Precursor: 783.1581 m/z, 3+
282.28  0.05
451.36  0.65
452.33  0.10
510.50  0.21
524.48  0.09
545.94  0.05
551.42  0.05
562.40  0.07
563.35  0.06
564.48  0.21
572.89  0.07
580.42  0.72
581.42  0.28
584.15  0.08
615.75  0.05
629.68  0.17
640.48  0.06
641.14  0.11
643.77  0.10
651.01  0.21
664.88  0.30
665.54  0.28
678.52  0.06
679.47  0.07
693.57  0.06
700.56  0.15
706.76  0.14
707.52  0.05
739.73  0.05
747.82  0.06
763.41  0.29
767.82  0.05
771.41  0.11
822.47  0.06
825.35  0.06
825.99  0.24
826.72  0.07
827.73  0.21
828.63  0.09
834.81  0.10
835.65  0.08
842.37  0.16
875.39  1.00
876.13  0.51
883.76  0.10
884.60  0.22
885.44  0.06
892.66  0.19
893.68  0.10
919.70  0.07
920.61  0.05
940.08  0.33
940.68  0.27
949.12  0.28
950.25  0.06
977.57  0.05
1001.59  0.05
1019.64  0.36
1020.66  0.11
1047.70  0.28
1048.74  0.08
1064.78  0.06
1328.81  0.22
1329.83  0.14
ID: (tmtpro)-LFLLQQPLAPSGLTLK(tmtpro), secure
Calculated mass: 2346.4536 Da; Precursor error: -0.5 ppm; Explained intensity: 43%; Cleavages seen: 8 of 15; Protein match: Rhomboid domain-containing protein 2 (RHBDD2, Q6NTF9); Neutral mass: 2346.452 Da; Residues the ladder does not order: L1-L3, L4-Q5, P7-L8, P10-L13
Peak labels:
451.36 y_1
452.33 y_1 isotope
510.50 y_7++
524.48 b_6++
545.94 y_8++
564.48 y_2
629.68 b_8++
651.01 y_10++
664.88 b_9++
665.54 y_3
678.52 b_3
826.72 y_13-H2O++
842.37 b_13++
883.76 b_14-H2O++ or y_14-NH3++
919.70 b_5
920.61 b_5 isotope
940.08 b_15-H2O++
949.12 b_15++
1001.59 y_7-H2O
1019.64 y_7
1020.66 y_7 isotope
1047.70 b_6
1048.74 b_6 isotope
1328.81 b_9
1329.83 b_9 isotope

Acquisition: Biological source: Homo sapiens. Sample conditions: strain: HEK293T; material: cultured cells; extract: AHA-labelled newly synthesized proteins, streptavidin enrichment. Digestion protease: trypsin. Acquired on Orbitrap Fusion Lumos with CID. Fragments were measured at unit resolution, so match them within 0.5 m/z.